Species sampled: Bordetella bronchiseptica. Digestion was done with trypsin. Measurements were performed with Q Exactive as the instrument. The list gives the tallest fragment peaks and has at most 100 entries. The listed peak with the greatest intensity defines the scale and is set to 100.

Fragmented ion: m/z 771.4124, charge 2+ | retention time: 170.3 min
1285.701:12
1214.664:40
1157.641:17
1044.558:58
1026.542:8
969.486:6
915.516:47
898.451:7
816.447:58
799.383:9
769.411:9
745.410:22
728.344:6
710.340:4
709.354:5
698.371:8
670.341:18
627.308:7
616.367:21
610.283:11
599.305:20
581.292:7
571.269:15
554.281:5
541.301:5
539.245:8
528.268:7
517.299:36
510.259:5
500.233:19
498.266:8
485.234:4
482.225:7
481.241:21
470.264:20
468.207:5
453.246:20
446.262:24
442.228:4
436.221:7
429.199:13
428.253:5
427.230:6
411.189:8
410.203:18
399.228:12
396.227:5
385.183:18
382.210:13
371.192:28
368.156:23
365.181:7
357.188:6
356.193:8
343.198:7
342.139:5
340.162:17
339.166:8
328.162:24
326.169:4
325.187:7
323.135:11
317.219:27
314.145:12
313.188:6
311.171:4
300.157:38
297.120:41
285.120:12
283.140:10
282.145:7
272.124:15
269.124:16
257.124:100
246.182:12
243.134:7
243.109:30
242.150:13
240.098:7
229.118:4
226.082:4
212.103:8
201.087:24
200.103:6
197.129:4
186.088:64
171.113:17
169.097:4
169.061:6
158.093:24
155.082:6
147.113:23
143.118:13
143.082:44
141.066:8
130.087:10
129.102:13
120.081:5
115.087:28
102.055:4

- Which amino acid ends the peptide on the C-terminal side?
  Lysine [K].

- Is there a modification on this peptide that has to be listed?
  No, nothing to report.

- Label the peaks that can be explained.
  imm(E) at 102.055; a2 at 115.087; y1-H2O at 129.102; y1-NH3 at 130.087; b2 at 143.082; int GL-CO at 143.118; y1 at 147.113; int AN-CO at 158.093; int GL at 171.113; int AN at 186.088; int AE at 201.087; int EV at 229.118; b3-NH3 at 240.098; int AGL at 242.150; int NAG at 243.109; int LE at 243.134; y2 at 246.182; b3 at 257.124; int AEA at 272.124; int GLE-H2O at 282.145; int GLE at 300.157; int ANAG at 314.145; y3 at 317.219; b4 at 328.162; int NAGL at 356.193; a5 at 357.188; b5-NH3 at 368.156; int AGLE at 371.192; b5 at 385.183; y4-H2O at 428.253; int EVAE at 429.199; y4 at 446.262; b6-NH3 at 481.241; b6 at 498.266; y5 at 517.299; b7-NH3 at 610.283; y6 at 616.367; b7 at 627.308; b8-NH3 at 709.354; y7 at 745.410; y8 at 816.447; y9 at 915.516; y10-H2O at 1026.542; y10 at 1044.558; y11 at 1157.641; y12 at 1214.664; y13 at 1285.701

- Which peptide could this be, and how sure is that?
    AANAGLEVAEVAEAVK | 99%

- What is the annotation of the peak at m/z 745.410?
  The ion y7 gives the peak at m/z 745.410; it corresponds to the last 7 residues (EVAEAVK), charge 1+.